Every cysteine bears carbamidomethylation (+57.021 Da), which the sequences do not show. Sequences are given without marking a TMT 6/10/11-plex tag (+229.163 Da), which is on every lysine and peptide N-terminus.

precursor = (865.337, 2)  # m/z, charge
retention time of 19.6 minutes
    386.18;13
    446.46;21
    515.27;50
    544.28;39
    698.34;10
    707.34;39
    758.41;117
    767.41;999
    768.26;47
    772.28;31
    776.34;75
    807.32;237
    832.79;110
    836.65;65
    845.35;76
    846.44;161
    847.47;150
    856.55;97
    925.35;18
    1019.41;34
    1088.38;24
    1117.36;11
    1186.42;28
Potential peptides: {"SES(+79.97)GGS(+79.97)EYGTGPGR": 0.70, "S(+79.97)ESGGS(+79.97)EYGTGPGR": 0.15}
Same sequence; the site is what is uncertain.
Organism: Homo sapiens; Neutral mass: 1728.659 Da
Annotation for the leading candidate:
- y4, 386.18
- y6, 544.28
- y7, 707.34
- y11-98, 1019.41
- b3-98, 515.27
- b7-98, 925.35
- b8-98, 1088.38
- p-18^2+, 856.55

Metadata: Biological source: Homo sapiens. RIPA lysis, FASP trypsin/LysC digestion, TMT10-plex labelling, TiO2 and Fe-NTA phosphopeptide enrichment, basic pH RP fractionation into 18 super-fractions, nanoLC C18, Orbitrap Fusion Lumos SPS-MS3. Sample details: strain: ALL-5 primary acute lymphoblastic leukemia cells; material: cells (G1 phase, elutriated); health: acute lymphoblastic leukemia; medium: Iscove's Modified Dulbecco's Medium with supplements; extract: phosphopeptide enriched (TiO2 and Fe-NTA). The proteins underwent trypsin digestion. Source instrument: Orbitrap Fusion Lumos. The fragment scans are low resolution (about ±0.5 m/z).